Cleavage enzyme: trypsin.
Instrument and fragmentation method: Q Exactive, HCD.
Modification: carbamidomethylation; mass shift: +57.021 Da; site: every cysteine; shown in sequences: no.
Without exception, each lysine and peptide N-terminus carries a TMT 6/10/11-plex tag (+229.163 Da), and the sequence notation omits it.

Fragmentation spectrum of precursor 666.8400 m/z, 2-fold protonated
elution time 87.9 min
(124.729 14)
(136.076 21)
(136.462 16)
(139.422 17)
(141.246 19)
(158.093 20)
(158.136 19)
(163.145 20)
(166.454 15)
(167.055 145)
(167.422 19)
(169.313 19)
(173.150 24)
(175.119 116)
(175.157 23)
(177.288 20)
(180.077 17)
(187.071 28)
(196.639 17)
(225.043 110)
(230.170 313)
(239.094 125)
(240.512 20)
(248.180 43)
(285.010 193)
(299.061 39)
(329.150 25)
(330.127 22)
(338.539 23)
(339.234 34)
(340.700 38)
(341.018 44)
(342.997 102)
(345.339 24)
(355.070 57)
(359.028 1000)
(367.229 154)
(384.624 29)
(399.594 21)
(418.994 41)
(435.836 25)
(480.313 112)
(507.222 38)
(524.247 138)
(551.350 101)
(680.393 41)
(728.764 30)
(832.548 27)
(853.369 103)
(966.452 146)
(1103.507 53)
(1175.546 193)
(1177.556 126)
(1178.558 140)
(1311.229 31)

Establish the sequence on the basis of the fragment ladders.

The 2+ precursor ion, m/z 666.8400, has neutral mass 1331.665 Da.

The y ions, taken from the C-terminus, build up from water plus a proton (19.018):
y1 175.119: +156.101 = R
y 524.247: +349.128 = a gap that may be W + Y (this step gives no order)
y 853.369: +329.122 = a gap of unknown composition
y 966.452: +113.083 = L/I
Between the last y ion and the whole peptide (MH+): 366.22 = H with the terminal +229.16

b fragments, read from the N-terminus, starting with one proton (1.007):
b1 367.229: +366.222 = H with the terminal +229.16
b2 480.313: +113.084 = L/I
b3 551.350: +71.037 = A
b4 680.393: +129.043 = E

Given the precursor mass, the b ion at 680.393 and the y ion at 524.247 break bonds that are 129.04 apart: E

What the steps support is HLAEE[349.128 Da]R; they leave the rest open. Each L may be isoleucine.

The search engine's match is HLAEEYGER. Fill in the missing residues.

349.128 = YGE (calculated 349.127)
Its calculated mass is 1331.667 Da, and the precursor gives 1331.665.

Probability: 99%
Annotated peaks: 230.17 tag ion, 367.23 b1, 966.45 y8, 524.25 y4, 175.12 y1, 480.31 b2, 853.37 y7, 551.35 b3, 680.39 b4, 340.70 b4^2, 507.22 y4-NH3, 339.23 a1, 330.13 int. AEE, 136.08 imm(Y), 158.09 y1-NH3